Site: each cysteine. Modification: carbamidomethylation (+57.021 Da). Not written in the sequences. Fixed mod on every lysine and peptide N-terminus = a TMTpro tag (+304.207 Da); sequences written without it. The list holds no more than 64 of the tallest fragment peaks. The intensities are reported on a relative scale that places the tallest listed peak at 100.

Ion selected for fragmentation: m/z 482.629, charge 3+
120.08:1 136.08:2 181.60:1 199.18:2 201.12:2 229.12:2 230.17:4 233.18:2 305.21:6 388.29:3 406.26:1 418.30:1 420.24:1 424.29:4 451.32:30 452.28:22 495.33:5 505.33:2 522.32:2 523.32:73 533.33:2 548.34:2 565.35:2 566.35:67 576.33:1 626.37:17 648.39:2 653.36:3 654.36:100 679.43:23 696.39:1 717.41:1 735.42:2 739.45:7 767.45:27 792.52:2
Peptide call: FAMIIDK, probability 99%
Molecular formula: C55[13C]14H114N10[15N]4O16S | Calculated monoisotopic mass: 1444.8609 Da | Explained intensity: 91% | Order not shown by the fragments: none
Interpreted peaks: b3 (654.36); b2 (523.32); y2 (566.35); y1 (451.32); b4 (767.45); y3 (679.43); b1 (452.28); a3 (626.37); a4 (739.45); whole tag (305.21); a2 (495.33); a1 (424.29); y4 (792.52); y2-H2O (548.34); internal ID-CO (201.12); internal ID (229.12); imm F (120.08)

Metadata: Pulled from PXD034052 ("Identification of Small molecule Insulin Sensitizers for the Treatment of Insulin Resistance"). Sample: Mus musculus. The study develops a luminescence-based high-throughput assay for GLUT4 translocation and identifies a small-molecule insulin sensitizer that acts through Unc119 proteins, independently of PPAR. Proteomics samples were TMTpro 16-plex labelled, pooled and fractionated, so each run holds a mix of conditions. Recorded for this sample: multiplex: pooled TMTpro-16plex channels of mixed experimental conditions. The digest was prepared with trypsin. Instrument used: Orbitrap Eclipse. Fragmentation used: HCD.